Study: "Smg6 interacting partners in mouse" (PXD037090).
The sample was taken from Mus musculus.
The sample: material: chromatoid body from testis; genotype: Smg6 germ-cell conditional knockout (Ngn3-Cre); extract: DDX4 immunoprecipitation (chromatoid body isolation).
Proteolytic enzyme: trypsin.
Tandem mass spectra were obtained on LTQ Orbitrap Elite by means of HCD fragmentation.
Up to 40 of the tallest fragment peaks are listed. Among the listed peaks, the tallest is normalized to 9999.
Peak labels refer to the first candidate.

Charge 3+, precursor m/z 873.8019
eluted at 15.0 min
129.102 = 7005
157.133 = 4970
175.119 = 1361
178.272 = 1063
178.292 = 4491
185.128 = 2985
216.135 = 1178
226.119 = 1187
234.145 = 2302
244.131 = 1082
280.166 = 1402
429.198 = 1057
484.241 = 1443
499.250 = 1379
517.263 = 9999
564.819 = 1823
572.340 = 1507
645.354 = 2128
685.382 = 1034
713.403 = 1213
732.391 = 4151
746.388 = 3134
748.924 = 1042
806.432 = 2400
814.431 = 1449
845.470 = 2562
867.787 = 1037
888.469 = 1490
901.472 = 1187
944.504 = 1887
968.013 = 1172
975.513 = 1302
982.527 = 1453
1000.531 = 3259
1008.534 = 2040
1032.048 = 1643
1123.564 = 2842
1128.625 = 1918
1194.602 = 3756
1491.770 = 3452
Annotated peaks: y1-18 = 129.102 | a2 = 157.133 | b2 = 185.128 | y2-18 = 216.135 | y2 = 234.145 | internal-DK = 244.131 | b4 = 429.198 | internal-PSLAD = 484.241 | y5-18 = 499.250 | y5 = 517.263 | b10^2 = 564.819 | y6 = 645.354 | b6 = 685.382 | b13^2 = 713.403 | y7 = 732.391 | y14^2 = 746.388 | b14^2 = 748.924 | b15^2 = 806.432 | b7 = 814.431 | y8 = 845.470 | p-18^3 = 867.787 | b8 = 901.472 | b17^2 = 944.504 | y18^2 = 968.013 | b9-18 = 982.527 | b9 = 1000.531 | y9 = 1008.534 | y19^2 = 1032.048 | y10 = 1123.564 | b10 = 1128.625 | y11 = 1194.602 | y14 = 1491.770
Match: ALEDKKESVKPSLADYLSKPGESK
Assignment confidence: 99%
Lower-ranked matches: none in contention
Modifications: none
Formula: C115H191N29O40
Intensity explained: 85%
Backbone bonds with an ion: 16 of 23
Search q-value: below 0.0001